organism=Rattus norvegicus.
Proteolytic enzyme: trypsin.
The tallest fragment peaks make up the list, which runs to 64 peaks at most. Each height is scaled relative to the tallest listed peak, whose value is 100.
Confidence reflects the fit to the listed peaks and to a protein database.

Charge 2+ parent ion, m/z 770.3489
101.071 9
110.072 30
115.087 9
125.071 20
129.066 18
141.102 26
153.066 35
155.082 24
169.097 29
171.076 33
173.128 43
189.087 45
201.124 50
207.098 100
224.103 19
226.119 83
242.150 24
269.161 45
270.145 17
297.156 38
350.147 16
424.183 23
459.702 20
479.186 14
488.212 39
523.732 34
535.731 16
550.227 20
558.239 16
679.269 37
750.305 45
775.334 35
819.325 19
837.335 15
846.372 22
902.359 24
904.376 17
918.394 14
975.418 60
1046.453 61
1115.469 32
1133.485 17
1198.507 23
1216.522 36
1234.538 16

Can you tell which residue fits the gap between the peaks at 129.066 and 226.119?
The distance between the peaks is 97.053, which fits the residue mass of proline (P), 97.053.

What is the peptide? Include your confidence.
AGPAPDHQ(+0.98)AEASTVTS, 95%

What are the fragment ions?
{"101.071": "a2", "110.072": "imm. H", "129.066": "b2", "141.102": "int PA-28", "155.082": "int GP", "169.097": "int PA", "173.128": "int TV-28", "189.087": "y2-18", "201.124": "int TV", "207.098": "y2", "226.119": "b3", "269.161": "a4", "297.156": "b4", "350.147": "int PDH", "479.186": "int PDHQ(+0.98)", "488.212": "b10(2+)", "523.732": "b11(2+)", "550.227": "int PDHQ(+0.98)A", "558.239": "b12-18(2+)", "679.269": "int PDHQ(+0.98)AE", "775.334": "b8", "846.372": "b9", "975.418": "b10", "1046.453": "b11", "1115.469": "b12-18", "1133.485": "b12", "1216.522": "b13-18", "1234.538": "b13"}

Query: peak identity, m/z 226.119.
The peak at m/z 226.119 is b3: the first 3 residues (AGP), charge 1+.

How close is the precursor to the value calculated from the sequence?
We calculate m/z 770.3497, so the error is -1.1 ppm.

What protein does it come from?
Kininogen 1 (Kng2, Q5PQU1), residues 415 to 430.